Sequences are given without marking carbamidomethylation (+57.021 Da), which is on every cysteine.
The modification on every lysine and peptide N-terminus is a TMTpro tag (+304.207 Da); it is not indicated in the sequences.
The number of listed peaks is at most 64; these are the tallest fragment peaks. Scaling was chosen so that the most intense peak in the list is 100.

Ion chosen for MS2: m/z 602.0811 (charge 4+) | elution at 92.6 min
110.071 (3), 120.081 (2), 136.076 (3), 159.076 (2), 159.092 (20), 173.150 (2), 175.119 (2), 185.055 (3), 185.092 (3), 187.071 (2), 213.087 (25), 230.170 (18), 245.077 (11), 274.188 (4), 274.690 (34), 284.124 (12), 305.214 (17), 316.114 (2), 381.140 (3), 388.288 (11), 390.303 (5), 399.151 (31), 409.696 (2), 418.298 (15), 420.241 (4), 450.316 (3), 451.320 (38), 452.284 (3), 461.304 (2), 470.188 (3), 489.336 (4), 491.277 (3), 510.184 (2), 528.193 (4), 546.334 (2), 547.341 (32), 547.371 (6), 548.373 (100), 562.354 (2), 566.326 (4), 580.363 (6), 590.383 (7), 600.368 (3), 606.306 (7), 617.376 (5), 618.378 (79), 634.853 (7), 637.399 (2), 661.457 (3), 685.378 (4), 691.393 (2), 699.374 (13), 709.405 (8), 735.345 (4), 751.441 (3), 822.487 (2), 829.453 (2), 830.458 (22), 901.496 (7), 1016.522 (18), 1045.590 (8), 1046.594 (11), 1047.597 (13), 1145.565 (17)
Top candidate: DADETKEWIEEK (99%)
PTMs: only the fixed ones
Explained intensity: 19%
Bond coverage: 10 of 11
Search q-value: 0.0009
Protein match: Spectrin alpha chain, non-erythrocytic 1 (SPTAN1, Q13813)
Peak assignments:
mz,ion
159.092,imm W
305.214,whole tag
420.241,b1
451.320,y1
491.277,b2
562.354,y2-H2O
580.363,y2
606.306,b3
634.853,b6++
691.393,y3-H2O
699.374,b7++
709.405,y3
735.345,b4
822.487,y4

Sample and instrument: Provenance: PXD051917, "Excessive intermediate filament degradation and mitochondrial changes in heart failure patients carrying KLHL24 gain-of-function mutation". The sample material stems from Homo sapiens. The proteins underwent trypsin digestion. Spectra from Orbitrap Exploris 480, fragmentation method HCD.